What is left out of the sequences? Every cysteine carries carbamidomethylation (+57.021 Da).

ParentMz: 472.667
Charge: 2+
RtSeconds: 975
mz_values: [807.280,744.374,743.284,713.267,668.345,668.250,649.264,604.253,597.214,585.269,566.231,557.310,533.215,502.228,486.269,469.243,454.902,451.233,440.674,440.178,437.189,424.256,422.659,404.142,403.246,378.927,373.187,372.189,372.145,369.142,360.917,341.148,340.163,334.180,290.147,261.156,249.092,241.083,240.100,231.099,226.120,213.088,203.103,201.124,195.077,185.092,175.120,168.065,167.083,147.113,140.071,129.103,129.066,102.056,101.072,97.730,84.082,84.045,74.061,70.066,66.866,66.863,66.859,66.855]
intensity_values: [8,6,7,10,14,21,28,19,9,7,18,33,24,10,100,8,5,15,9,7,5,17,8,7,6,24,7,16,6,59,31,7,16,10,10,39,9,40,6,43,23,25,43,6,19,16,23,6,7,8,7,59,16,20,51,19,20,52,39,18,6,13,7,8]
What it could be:
#1 M[+15.9949]EACM[+15.9949]DR (confidence 90%)
Intensity explained: 18%
Bond coverage: 4 of 6
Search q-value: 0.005
Protein's organism: Mus musculus
Annotation:
84.045 immonium E-H2O
213.088 b2-CH4SO
533.215 y4-CH4SO
175.120 y1
668.250 y5
102.056 immonium E
604.253 y5-CH4SO
290.147 y2
597.214 y4
249.092 a2
373.187 y3-CH4SO

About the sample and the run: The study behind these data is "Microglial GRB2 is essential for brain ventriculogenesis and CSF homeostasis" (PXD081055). Source species: Mus musculus. The sample: material: whole brain; genotype: wild type (Grb2 fl/fl control). The enzyme used for digestion was trypsin. Instrument and fragmentation method: Q Exactive Plus, HCD.